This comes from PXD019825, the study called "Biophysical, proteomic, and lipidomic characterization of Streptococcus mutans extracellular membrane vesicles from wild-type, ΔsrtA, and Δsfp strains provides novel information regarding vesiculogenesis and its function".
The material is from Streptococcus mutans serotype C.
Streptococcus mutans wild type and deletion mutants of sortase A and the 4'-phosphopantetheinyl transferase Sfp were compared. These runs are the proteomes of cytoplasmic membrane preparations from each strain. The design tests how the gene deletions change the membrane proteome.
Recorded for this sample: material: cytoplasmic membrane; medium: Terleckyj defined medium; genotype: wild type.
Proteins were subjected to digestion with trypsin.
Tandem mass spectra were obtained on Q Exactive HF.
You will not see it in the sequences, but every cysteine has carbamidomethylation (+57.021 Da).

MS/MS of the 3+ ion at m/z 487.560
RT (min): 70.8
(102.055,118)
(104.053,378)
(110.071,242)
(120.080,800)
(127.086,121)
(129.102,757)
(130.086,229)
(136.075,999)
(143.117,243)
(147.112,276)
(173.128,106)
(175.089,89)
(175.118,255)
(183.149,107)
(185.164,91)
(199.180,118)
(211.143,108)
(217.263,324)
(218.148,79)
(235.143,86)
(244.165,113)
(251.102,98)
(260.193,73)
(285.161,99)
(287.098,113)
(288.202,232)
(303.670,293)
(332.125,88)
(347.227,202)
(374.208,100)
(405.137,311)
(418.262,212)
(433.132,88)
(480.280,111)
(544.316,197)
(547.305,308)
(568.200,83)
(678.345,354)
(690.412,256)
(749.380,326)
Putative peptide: GNDYYVAMEASLK (99%)
Formula: C64H97N15O22S; Calculated monoisotopic mass: 1459.6653 Da; Matched intensity: 49%; Backbone bonds with an ion: 8 of 12; Protein match: Glutamine--fructose-6-phosphate aminotransferase [isomerizing] (glmS, Q8DTY0); Organism: Streptococcus mutans; Residues the ladder does not order: G1-D3, Y4-V6
Fragment annotation: imm(E) 102.055; imm(M) 104.053; y1-H2O 129.102; y1-NH3 130.086; imm(Y) 136.075; y1 147.112; y2 260.193; b3 287.098; int AME 332.125; y3 347.227; y4 418.262; b4-NH3 433.132; y5 547.305; y6 678.345; y7 749.380